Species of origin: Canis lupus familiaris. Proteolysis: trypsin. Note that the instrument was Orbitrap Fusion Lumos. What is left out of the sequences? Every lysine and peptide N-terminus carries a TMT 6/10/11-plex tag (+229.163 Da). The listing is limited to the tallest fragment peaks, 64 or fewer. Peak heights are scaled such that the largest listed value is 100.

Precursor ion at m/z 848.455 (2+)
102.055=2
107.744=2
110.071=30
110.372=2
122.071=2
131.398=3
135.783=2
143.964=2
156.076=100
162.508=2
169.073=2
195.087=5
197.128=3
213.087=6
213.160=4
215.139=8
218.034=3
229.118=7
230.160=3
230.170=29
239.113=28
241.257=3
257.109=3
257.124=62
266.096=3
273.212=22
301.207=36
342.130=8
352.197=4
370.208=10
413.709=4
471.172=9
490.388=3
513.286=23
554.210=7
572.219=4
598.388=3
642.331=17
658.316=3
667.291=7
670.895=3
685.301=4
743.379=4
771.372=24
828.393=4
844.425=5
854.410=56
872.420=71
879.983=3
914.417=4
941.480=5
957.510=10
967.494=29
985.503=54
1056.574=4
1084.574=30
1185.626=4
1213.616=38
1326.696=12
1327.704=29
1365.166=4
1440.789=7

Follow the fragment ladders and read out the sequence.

The precursor is at m/z 848.455, its charge is 2+, and its neutral mass is 1694.895 Da.

y fragments, read from the C-terminus, starting with one water and one proton (19.018):
y1 156.076: +137.058 = H
y2 257.124: +101.048 = T
y3 370.208: +113.084 = L/I
Last y ion to whole peptide (MH+): 1325.69 = a gap, not read here

b series, N-terminal residue first, counted from a proton (1.007):
b1 301.207: +300.200 = A with the terminal +229.16
b3 513.286: +212.079 = maybe D + P; order not shown
b4 642.331: +129.045 = E
b5 771.372: +129.041 = E
b6 872.420: +101.048 = T
b7 985.503: +113.083 = L/I
b8 1084.574: +99.071 = V
b9 1213.616: +129.042 = E
b10 1326.696: +113.080 = L/I
Taking water and the last b ion from MH+ leaves 351.20 = a gap, not read here

The steps fix A(212.079 Da)EETLVELLTH, where a mass stands for residues that they leave open. I and L are not distinguished.

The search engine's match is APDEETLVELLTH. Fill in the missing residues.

212.079 = PD (calculated 212.080)
Whole peptide: calculated 1694.893 Da, measured 1694.895.

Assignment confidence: secure, 99%
Peak identities: y1 156.076, y2 257.124, y3 370.208, b1 301.207, b3 513.286, b4 642.331, b5 771.372, b6 872.420, b7 985.503, b8 1084.574, b9 1213.616, b10 1326.696, y2-18 239.113, y3-18 352.197, b6-18 854.410, b7-18 967.494, a1 273.212, a5 743.379, a6 844.425, a7 957.510, a8 1056.574, a9 1185.626, int(TL-18) 197.128, int(PD) 213.087, int(LV) 213.160, int(TL) 215.139, int(VE) 229.118, int(PDE) 342.130, int(PDEE) 471.172, int(PDEET) 572.219, int(PDEETL) 685.301, imm(E) 102.055, imm(H) 110.071, intact tag 230.170